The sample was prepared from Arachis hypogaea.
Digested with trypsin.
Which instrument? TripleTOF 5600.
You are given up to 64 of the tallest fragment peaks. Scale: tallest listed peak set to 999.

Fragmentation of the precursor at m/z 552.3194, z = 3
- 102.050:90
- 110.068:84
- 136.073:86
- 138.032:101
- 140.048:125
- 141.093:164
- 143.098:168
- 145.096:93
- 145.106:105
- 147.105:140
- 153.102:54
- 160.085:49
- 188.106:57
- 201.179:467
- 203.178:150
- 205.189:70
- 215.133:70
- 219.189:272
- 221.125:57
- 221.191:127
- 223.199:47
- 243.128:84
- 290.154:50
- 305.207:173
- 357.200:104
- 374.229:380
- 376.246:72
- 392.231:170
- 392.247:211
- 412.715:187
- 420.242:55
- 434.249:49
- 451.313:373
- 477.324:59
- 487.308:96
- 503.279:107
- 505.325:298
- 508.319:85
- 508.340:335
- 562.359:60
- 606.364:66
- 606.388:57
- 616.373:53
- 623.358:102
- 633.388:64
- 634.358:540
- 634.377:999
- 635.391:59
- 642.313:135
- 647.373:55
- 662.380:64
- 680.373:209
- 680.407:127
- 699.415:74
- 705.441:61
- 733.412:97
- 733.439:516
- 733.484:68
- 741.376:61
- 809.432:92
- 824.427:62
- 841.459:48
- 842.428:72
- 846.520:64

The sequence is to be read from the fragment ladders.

The precursor has m/z 552.3194 and charge 3+, which gives a neutral mass of 1653.936 Da.

Stepping through the y ions from the C-terminus, beginning from water plus a proton (19.018):
y1 451.313: +432.295 = K(+304.21)
y2 508.340: +57.027 = G
y3 623.358: +115.018 = D
y? 809.432: +186.074 = a gap that could be W, or A + D, or E + G
The last y ion falls 845.51 short of MH+, which corresponds to a stretch of undetermined residues

b ions, from the N-terminus, starting at a proton (1.007):
b1 392.247: +391.240 = S with the terminal +304.21
b2 505.325: +113.078 = L/I
b3 634.377: +129.052 = E
b4 733.439: +99.062 = V
b5 846.520: +113.081 = L/I

Reading, N- to C-terminus: (+304.21)-SLEVL{186.074}DGK(+304.21) (unresolved stretches are given as masses). Leu and Ile weigh the same, so both are written L.

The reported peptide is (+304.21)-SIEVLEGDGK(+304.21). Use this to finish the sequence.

EG accounts for the 186.074 gap (calc. 186.064).
Whole peptide: calculated 1653.940 Da, measured 1653.936.

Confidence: 0.99
Fragment ions: b1 = 392.247, y1 = 451.313, b2 = 505.325, y2 = 508.340, a3 = 606.388, b3-H2O = 616.373, y3 = 623.358, b3 = 634.377, y4-H2O = 662.380, a4 = 705.441, b4 = 733.439, y5 = 809.432, b5 = 846.520